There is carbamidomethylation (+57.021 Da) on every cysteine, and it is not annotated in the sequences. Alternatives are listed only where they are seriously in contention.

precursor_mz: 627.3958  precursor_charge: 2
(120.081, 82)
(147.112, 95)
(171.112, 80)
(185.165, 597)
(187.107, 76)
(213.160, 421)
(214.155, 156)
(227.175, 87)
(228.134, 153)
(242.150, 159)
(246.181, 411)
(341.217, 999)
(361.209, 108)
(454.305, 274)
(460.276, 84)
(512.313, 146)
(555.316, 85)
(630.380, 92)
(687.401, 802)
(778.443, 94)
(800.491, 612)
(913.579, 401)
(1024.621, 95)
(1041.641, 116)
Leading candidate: IVQIIGAVVDVK
Conf.: 99%
Formula: C58H104N14O16
Monoisotopic mass: 1252.7755 Da
Precursor error: +1.3 ppm
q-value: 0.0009
Measured neutral mass: 1252.777 Da
Residues the ladder does not order: I1-V2, A7-V8
Explained peaks:
- 147.112: y1
- 246.181: y2
- 361.209: y3
- 460.276: y4
- 630.380: y6
- 687.401: y7
- 800.491: y8
- 913.579: y9
- 1041.641: y10
- 213.160: b2
- 341.217: b3
- 454.305: b4
- 512.313: y10-H2O(2+)
- 185.165: a2
- 171.112: internal-IG
- 214.155: internal-QI-CO
- 227.175: internal-II
- 228.134: internal-VQ
- 242.150: internal-QI

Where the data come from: Sample details: organism: Medusavirus; material: purified virus particles; extract: whole virion proteins, tryptic digest; genome: AP018495. The peptides come from proteins digested with trypsin. Acquisition instrument: Q Exactive Plus.